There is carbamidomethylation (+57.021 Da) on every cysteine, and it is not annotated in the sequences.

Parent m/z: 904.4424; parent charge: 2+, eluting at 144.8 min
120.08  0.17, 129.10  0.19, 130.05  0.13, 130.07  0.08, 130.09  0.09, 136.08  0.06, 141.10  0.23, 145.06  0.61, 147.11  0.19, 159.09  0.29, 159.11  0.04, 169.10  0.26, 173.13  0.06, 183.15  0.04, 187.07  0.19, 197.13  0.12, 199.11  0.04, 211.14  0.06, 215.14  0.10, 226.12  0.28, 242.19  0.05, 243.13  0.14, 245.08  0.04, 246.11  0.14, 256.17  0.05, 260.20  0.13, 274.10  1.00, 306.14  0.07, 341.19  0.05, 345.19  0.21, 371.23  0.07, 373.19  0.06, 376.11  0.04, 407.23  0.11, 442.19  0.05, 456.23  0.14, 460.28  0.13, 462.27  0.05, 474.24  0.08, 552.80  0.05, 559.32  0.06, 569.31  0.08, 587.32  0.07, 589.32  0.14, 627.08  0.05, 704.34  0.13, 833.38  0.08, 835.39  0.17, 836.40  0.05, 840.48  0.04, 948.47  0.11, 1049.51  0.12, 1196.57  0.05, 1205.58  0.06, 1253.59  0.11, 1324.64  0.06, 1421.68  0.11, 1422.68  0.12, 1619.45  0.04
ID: SGELPAGFTLMDEAELK (prob. 99%)
Mods: none
Molecular formula: C79H126N18O28S
Mass error: -0.4 ppm
Intensity explained: 74%
From protein: Recombination-associated protein RdgC (rdgC, B4F2X9)
Residues: 182-198
Protein's organism: Proteus mirabilis
Ions assigned: 147.11 [y1], 260.20 [y2], 460.28 [y4], 589.32 [y5], 704.34 [y6], 835.39 [y7], 948.47 [y8], 1049.51 [y9], 1196.57 [y10], 1253.59 [y11], 1324.64 [y12], 1421.68 [y13], 145.06 [b2], 274.10 [b3], 129.10 [y1-H2O], 130.09 [y1-NH3], 242.19 [y2-H2O], 371.23 [y3-H2O], 246.11 [a3], 141.10 [int. PA-CO], 169.10 [int. PA], 183.15 [int. LP-CO], 187.07 [int. GE], 197.13 [int. TL-H2O], 211.14 [int. LP], 215.14 [int. TL], 226.12 [int. PAG], 243.13 [int. EL], 245.08 [int. DE], 306.14 [int. GFT], 373.19 [int. PAGF], 376.11 [int. MDE], 587.32 [int. PAGFTL], 120.08 [immonium F], 1422.68 [y13 M+1]

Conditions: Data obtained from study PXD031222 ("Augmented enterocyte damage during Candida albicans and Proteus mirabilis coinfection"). Organisms in this study: Candida albicans and Proteus mirabilis HI4320. The sample: strain: HI4320; medium: KBM cell culture medium; treatment: none (unconditioned medium); time: 5 h. Cleaved with trypsin. Instrument = Q Exactive HF.